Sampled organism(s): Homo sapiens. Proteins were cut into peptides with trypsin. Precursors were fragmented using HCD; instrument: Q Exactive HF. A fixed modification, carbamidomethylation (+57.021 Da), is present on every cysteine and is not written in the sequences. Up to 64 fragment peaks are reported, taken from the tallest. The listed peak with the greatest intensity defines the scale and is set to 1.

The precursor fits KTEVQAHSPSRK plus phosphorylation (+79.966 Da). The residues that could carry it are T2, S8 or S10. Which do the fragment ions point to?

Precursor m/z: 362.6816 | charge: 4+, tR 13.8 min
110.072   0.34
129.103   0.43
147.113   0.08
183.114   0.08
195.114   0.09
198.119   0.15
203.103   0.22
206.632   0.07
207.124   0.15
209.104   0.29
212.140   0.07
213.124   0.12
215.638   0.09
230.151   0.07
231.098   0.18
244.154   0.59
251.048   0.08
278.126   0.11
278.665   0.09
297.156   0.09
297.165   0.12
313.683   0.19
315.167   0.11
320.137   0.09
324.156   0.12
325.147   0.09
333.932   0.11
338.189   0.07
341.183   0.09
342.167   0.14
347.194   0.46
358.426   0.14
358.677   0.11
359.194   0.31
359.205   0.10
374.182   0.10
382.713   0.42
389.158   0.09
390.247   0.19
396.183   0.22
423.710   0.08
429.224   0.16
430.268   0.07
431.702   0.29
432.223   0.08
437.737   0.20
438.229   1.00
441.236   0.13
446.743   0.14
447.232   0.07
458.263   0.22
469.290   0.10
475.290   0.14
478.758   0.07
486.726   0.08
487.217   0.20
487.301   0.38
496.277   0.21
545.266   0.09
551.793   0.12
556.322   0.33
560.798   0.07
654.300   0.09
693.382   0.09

The position is S8, as in KTEVQAHS(+79.97)PSRK. Take y4++ at 244.154, y3 at 390.247 and y4 at 487.301: this evidence fits S8 and not S10. Compatible with b3 at 359.194, y6++ at 396.183 and y7++ at 431.702: S8. Not compatible: T2.

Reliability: confident
Marked peaks:
| m/z | ion |
|---|---|
| 147.113 | y1 |
| 390.247 | y3 |
| 487.301 | y4 |
| 244.154 | y4++ |
| 654.300 | y5 |
| 396.183 | y6++ |
| 431.702 | y7++ |
| 545.266 | y9++ |
| 230.151 | b2 |
| 359.194 | b3 |
| 458.263 | b4 |
| 129.103 | y1-H2O |
| 469.290 | y4-H2O |
| 556.322 | y5-H3PO4 |
| 278.665 | y5-H3PO4++ |
| 693.382 | y6-H3PO4 |
| 347.194 | y6-H3PO4++ |
| 382.713 | y7-H3PO4++ |
| 446.743 | y8-H3PO4++ |
| 486.726 | y8-H2O++ |
| 487.217 | y8-NH3++ |
| 496.277 | y9-H3PO4++ |
| 560.798 | y10-H3PO4++ |
| 212.140 | b2-H2O |
| 213.124 | b2-NH3 |
| 341.183 | b3-H2O |
| 342.167 | b3-NH3 |
| 441.236 | b4-NH3 |
| 432.223 | b8-H3PO4++ |
| 430.268 | a4 |
| 338.189 | p-H3PO4++++ |
| 358.426 | p-NH3++++ |
| 203.103 | int(TE-CO) |
| 209.104 | int(AH) |
| 231.098 | int(TE) |
| 110.072 | imm H |
| 358.677 | p-NH3++++ 13C |